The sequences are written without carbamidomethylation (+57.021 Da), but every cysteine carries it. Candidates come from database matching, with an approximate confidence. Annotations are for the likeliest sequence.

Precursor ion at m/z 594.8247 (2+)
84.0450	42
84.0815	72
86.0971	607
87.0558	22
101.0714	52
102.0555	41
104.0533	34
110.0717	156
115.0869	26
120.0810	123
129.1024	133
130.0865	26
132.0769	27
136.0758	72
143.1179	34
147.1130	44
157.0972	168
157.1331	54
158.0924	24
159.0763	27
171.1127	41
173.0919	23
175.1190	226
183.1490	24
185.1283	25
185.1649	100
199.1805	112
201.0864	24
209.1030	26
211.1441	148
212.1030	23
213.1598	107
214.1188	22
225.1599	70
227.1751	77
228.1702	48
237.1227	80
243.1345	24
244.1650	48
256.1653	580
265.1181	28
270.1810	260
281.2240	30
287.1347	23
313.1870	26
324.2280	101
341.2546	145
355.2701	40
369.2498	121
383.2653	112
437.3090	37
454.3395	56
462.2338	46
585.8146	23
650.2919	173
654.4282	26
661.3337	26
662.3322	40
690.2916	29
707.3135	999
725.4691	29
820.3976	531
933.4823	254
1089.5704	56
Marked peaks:
y7: 707.31
immonium L/I: 86.10
b3: 256.17
y8: 820.40
internal GVL: 270.18
y9: 933.48
y1: 175.12
y6: 650.29
b2: 157.10
a4: 341.25
a2: 129.10
b4: 369.25
internal GVLL: 383.27
internal LL-CO: 199.18
internal VL: 213.16
internal VL-CO: 185.16
internal LL: 227.18
y11: 1089.57
a3: 228.17
y4: 462.23
immonium E-H2O: 84.05
immonium E: 102.06
internal LG: 171.11
internal LG-CO: 143.12
immonium M: 104.05
y7-NH3: 690.29
internal SA: 159.08
internal AE: 201.09
y1-NH3: 158.09
y2-NH3: 287.13
internal AE-CO: 173.09
parent-H2O^2: 585.81
First choice: VGVLLGGMSAER
ID confidence: 99%
Lower-ranked matches: none found
Modified residues: none
Elemental formula: C50H89N15O16S
Error: +1.3 ppm
Explained intensity: 76%
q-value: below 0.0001
Protein match: D-alanine--D-alanine ligase (ddl, Q1D0T3)
Taxon: Myxococcus xanthus
Measured neutral mass: 1187.635 Da
Order not shown by the fragments: G7-M8, S9-E11

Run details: Taxonomy: Myxococcus xanthus DK 1622. Experimental condition: strain: DK1622 derivative. Proteins were cut into peptides with trypsin. MS instrument: Q Exactive.